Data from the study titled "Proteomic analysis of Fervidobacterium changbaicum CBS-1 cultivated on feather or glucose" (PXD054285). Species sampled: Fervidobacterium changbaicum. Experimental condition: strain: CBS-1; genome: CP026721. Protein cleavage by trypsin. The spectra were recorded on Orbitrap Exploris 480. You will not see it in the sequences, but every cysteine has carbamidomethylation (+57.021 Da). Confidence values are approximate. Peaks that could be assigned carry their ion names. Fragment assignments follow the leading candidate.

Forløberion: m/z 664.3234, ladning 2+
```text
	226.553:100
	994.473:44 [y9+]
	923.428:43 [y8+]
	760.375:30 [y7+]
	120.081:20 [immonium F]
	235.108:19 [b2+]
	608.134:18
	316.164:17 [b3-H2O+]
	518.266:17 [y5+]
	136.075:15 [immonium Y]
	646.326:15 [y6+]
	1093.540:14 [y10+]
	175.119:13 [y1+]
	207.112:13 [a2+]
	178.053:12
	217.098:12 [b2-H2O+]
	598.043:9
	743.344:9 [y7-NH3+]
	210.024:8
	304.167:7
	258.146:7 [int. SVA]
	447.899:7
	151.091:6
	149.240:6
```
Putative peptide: FSVAYNQGNTAR
Estimated confidence: very high
Molecular formula: C57H86N18O19; Calculated mass: 1326.6317 Da; Precursor error: +0.4 ppm; Matched intensity: 62%; Cleavages seen: 7 of 11; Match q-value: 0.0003